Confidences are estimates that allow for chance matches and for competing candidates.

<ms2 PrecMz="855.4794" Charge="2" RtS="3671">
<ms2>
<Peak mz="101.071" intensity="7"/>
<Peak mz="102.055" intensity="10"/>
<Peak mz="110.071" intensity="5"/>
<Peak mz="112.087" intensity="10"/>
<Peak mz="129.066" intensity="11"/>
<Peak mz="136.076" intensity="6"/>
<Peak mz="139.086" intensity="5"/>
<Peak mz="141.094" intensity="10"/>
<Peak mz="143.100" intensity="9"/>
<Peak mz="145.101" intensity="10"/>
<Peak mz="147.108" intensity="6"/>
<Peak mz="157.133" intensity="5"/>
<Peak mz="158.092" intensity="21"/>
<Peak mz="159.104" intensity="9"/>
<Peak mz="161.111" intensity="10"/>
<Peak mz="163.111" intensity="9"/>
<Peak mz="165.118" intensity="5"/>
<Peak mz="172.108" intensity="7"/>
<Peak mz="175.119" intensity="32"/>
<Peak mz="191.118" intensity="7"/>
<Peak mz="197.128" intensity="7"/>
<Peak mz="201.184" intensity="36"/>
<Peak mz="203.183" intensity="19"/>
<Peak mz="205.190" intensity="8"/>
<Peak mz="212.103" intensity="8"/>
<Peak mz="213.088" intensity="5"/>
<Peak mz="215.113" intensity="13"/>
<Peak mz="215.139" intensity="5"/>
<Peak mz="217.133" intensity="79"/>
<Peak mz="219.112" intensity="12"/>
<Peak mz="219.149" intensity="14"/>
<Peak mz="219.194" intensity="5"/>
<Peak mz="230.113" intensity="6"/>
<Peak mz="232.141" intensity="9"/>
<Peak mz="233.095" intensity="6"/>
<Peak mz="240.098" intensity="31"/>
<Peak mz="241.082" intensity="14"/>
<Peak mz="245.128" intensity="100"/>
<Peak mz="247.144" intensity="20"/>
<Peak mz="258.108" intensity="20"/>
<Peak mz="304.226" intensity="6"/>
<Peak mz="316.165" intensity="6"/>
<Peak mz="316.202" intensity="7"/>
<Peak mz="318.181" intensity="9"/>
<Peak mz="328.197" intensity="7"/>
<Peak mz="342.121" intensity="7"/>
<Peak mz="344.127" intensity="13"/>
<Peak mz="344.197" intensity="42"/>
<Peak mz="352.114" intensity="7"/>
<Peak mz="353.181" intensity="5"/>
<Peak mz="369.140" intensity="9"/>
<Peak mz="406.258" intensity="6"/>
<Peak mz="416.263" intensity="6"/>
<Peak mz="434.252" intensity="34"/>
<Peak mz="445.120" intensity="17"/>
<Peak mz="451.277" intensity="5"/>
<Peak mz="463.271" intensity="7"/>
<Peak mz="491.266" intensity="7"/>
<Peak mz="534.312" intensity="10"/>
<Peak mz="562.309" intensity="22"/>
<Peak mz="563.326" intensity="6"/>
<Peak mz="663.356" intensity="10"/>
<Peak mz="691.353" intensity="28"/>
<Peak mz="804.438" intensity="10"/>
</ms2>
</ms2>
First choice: [iTRAQ8plex]-EQEIPFVFALGR (confident)
Mods: an iTRAQ 8-plex tag on the N-terminus
Theoretical neutral mass: 1708.9455 Da
Precursor mass error: -0.7 ppm
Bond coverage: 8 of 11
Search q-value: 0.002
Observed mass: 1708.944 Da
Fragment annotation:
mz,ion
101.071,immonium Q
102.055,immonium E
112.087,immonium R-NH3
158.092,y1-NH3
175.119,y1
215.113,y2-NH3
232.141,y2
318.181,internal VFA
328.197,y3-NH3
344.197,internal PFV
406.258,a1
416.263,y4
434.252,b1
491.266,internal PFVF
534.312,a2
562.309,b2
563.326,y5
663.356,a3
691.353,b3
804.438,b4

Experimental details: The sample is from Rattus rattus. Recorded for this sample: material: INS-1E insulinoma cells; strain: INS-1E. For digestion, trypsin was used. Tandem mass spectra were obtained on LTQ Orbitrap Velos by means of HCD fragmentation.